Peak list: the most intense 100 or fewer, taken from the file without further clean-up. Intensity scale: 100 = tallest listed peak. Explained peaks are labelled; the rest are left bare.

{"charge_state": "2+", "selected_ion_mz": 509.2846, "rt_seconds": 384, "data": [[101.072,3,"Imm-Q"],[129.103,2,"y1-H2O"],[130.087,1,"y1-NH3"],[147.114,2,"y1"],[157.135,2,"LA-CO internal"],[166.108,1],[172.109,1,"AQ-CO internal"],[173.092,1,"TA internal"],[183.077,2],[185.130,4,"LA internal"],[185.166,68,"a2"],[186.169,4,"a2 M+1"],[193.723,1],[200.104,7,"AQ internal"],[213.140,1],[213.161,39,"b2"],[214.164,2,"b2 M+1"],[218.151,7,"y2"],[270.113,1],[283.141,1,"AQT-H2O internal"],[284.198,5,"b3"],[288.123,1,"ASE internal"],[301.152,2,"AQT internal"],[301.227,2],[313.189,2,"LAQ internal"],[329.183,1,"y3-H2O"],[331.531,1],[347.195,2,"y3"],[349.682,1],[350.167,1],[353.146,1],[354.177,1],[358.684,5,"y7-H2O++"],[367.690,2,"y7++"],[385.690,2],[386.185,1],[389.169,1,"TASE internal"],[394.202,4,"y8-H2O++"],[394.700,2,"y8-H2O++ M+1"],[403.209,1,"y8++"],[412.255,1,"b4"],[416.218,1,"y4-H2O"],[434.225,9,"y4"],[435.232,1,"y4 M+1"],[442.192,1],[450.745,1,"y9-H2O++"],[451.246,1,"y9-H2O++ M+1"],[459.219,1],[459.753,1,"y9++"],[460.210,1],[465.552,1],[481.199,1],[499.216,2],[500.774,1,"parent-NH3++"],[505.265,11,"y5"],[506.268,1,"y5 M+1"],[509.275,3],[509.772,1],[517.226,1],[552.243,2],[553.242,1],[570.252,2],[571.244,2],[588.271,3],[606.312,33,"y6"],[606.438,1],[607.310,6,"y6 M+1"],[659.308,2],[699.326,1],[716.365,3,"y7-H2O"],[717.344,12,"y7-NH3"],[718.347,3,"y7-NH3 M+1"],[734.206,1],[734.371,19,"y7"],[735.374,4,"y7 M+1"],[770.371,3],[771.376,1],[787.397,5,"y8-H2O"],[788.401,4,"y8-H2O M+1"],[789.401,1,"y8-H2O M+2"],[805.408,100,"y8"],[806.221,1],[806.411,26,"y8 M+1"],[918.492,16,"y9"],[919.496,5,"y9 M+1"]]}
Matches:
  VLAQTASEAK (confidence 0.99)
Modifications: none
Theoretical neutral mass: 1016.5502 Da
Explained intensity: 91%
Source protein: Flotillin, C-terminal domain protein (DEACI_0823, A0A8S0WWC2)
Location: 234-243
Species: Acididesulfobacillus acetoxydans
Neutral mass: 1016.555 Da

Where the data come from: The sample was taken from Acididesulfobacillus acetoxydans. Sample details: strain: DSM 29876; material: cells; medium: anoxic basal medium with glycerol and yeast extract; time: mid-exponential phase; treatment: nitrate as electron acceptor (20 mM nitrate). Cleavage enzyme: trypsin. Spectra from Orbitrap Exploris 480, fragmentation method HCD.